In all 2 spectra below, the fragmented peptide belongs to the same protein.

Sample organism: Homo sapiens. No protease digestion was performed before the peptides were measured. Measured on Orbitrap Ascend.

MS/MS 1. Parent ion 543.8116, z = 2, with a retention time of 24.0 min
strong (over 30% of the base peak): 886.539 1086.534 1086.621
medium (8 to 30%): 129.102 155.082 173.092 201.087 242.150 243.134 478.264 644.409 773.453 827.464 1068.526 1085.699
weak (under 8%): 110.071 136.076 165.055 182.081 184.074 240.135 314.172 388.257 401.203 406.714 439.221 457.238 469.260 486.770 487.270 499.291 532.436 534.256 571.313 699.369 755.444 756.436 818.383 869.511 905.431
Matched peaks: y3 at 388.257 | y5 at 644.409 | y6 at 773.453 | y7 at 886.539 | b2 at 201.087 | b3 at 314.172 | b5 at 571.313 | b6 at 699.369 | b7 at 827.464 | b8++ at 478.264 | y2-H2O at 242.150 | y2-NH3 at 243.134 | y4-NH3 at 499.291 | y6-H2O at 755.444 | y7-NH3 at 869.511 | b8-H2O++ at 469.260 | a2 at 173.092 | prec at 1086.621
Best match: AELEKQKQL, almost certain, 99%

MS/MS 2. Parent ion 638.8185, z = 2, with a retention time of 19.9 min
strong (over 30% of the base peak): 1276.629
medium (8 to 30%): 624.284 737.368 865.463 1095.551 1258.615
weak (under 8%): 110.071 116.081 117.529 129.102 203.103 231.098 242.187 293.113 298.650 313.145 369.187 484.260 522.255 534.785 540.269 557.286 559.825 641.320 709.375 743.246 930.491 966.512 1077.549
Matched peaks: y4 at 540.269 | b5 at 624.284 | b6 at 737.368 | b6++ at 369.187 | b7 at 865.463 | b8 at 966.512 | b9 at 1095.551 | y2-H2O at 293.113 | y4-H2O at 522.255 | b9-H2O at 1077.549 | a6 at 709.375 | prec at 1276.629 | imm(H) at 110.071
Best match: RENSHLKTEY, almost certain, 99%

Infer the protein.
Thyroid receptor-interacting protein 11 (TRIP11, Q15643).